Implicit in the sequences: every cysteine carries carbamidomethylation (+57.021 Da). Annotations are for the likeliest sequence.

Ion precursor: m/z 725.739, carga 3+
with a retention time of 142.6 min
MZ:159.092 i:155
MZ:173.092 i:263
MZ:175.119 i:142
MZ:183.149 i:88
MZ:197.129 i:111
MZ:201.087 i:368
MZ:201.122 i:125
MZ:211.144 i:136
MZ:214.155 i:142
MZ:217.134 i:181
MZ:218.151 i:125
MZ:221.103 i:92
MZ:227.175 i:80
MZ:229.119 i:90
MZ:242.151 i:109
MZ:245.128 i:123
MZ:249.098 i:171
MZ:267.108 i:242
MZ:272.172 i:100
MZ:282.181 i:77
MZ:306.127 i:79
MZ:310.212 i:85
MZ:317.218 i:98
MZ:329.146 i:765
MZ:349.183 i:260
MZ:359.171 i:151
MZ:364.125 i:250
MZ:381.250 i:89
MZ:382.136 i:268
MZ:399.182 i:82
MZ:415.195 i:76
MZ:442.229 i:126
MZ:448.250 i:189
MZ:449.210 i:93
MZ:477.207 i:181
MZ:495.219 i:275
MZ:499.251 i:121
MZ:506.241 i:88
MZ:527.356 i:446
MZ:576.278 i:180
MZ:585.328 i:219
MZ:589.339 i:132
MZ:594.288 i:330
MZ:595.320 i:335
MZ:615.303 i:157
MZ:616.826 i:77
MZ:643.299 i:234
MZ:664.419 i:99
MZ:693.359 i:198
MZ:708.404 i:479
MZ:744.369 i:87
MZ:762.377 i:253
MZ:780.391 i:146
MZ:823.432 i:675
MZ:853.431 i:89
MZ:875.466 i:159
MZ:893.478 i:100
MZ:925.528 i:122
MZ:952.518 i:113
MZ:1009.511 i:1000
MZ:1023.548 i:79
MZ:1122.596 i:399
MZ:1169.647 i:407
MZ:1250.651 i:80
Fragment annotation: {"218.15": "y_2", "317.22": "y_3", "527.36": "y_5", "664.42": "y_6", "925.53": "y_8", "1169.65": "y_10", "585.33": "y_10(2+)", "267.11": "b_2", "382.14": "b_3", "495.22": "b_4", "594.29": "b_5", "693.36": "b_6", "780.39": "b_7", "893.48": "b_8", "201.12": "y_2-17", "249.10": "b_2-18", "364.13": "b_3-18", "477.21": "b_4-18", "576.28": "b_5-18", "762.38": "b_7-18", "875.47": "b_8-18", "310.21": "internal PLV", "359.17": "internal PFN", "381.25": "internal PLVA", "506.24": "internal PFNF", "643.30": "internal PFNFH"}
Candidates:
1) EHDLVVSLLPFNFHPLVAK (0.99)
Calculated monoisotopic mass: 2174.1888 Da
Bonds covered: 13 of 18
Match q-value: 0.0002
Species: Caenorhabditis elegans
Neutral mass: 2174.195 Da

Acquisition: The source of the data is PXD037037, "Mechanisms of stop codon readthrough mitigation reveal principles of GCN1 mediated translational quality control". The study covers Caenorhabditis elegans and Homo sapiens. Proteolysis: trypsin. The spectra come from Q Exactive HF, and fragmentation was by HCD.